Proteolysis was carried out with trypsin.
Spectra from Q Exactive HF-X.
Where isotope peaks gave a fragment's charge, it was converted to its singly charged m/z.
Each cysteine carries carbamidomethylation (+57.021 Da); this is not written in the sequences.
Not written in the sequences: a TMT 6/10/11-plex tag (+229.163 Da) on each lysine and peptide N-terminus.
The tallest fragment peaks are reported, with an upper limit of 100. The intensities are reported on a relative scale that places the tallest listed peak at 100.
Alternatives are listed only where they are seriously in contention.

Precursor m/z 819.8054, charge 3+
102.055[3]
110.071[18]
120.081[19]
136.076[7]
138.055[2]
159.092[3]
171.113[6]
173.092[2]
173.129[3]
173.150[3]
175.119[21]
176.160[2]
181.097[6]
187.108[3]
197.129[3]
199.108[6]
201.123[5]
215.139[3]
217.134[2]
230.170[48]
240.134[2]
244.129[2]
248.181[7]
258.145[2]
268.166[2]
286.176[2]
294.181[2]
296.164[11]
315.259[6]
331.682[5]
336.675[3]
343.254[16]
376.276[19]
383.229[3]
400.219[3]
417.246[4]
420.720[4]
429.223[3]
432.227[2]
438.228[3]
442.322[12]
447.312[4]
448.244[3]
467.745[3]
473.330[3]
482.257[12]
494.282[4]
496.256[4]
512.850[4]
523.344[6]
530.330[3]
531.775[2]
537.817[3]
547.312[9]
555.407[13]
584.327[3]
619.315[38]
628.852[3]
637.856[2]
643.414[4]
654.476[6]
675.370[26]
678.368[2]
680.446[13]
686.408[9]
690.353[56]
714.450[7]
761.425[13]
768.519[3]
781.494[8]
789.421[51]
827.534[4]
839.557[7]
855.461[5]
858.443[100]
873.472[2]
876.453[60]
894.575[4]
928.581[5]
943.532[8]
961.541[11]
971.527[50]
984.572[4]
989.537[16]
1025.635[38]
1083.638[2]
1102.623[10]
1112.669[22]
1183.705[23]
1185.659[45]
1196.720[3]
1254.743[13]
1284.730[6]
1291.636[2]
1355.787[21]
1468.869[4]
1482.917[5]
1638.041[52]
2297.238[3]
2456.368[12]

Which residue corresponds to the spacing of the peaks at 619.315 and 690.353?
A residue mass of 71.037, that of alanine (A), matches the observed gap of 71.038.

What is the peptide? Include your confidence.
HDHAVSLLTAASPTIALLLER, confident

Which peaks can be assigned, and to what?
y1	175.119
y3	417.246
y4	530.330
y5	643.414
y6	714.450
y7	827.534
y8	928.581
y9	1025.635
y10	1112.669
y11	1183.705
y12	1254.743
y13	1355.787
y14	1468.869
b2	482.257
b3	619.315
b4	690.353
b5	789.421
b6	876.453
b7	989.537
b8	1102.623
b10(2+)	637.856
y3-NH3	400.219
b4-H2O(2+)	336.675
b6-H2O	858.443
b7-H2O	971.527
b9-H2O	1185.659
b10-H2O(2+)	628.852
a5	761.425
a7	961.541
internal AV	171.113
internal TA	173.092
internal SL-CO	173.129
internal PT-H2O	181.097
internal VS	187.108
internal LT-H2O	197.129
internal PT	199.108
internal SL	201.123
internal LT	215.139
internal AVS-H2O	240.134
internal TAA	244.129
internal AVS	258.145
internal LTA-H2O	268.166
internal LTA	286.176
internal PTIA	383.229
immonium E	102.055
immonium H	110.071
intact tag	230.170

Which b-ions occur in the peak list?
b2, b3, b4, b5, b6, b7, b8 and b10.

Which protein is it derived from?
Protein scribble homolog (SCRIB, Q14160), residues 928 to 948.

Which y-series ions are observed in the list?
y1, y3, y4, y5, y6, y7, y8, y9, y10, y11, y12, y13 and y14.